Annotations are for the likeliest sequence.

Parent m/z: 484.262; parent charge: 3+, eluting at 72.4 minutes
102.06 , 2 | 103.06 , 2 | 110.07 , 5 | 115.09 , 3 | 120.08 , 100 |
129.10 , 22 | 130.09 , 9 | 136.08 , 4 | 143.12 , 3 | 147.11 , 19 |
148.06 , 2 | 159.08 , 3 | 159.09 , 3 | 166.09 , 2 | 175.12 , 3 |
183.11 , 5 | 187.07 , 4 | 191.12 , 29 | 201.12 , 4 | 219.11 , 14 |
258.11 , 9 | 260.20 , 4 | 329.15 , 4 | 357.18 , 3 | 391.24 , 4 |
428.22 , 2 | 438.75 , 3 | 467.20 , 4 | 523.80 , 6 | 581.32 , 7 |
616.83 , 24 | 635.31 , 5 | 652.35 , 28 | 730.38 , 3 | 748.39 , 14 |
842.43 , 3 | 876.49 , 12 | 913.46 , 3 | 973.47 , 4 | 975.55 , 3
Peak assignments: 102.06 is E immonium; 120.08 is F immonium; 129.10 is y1-H2O; 130.09 is y1-NH3; 147.11 is y1; 159.08 is AD-CO internal; 187.07 is AD internal; 191.12 is a2; 219.11 is b2; 258.11 is AAD internal; 260.20 is y2; 329.15 is AADA internal; 357.18 is ADAV internal; 391.24 is y3; 438.75 is y7^2; 523.80 is y9^2; 581.32 is y10^2; 616.83 is y11^2; 635.31 is y5; 652.35 is y12^2; 730.38 is y6-H2O; 748.39 is y6; 876.49 is y7; 975.55 is y8
Likeliest peptide: FAADAVKLEDMIK (high, 99%)
Modified residues: none
Intensity explained: 87%
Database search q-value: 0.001
Order taken from the database: E9-D10

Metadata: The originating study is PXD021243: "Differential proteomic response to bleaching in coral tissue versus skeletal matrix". The sample: organism: Montipora capitata; material: skeletal matrix; treatment: non-bleached. The sample was digested using trypsin. Peptides were fragmented with HCD and the spectra were recorded on Q Exactive.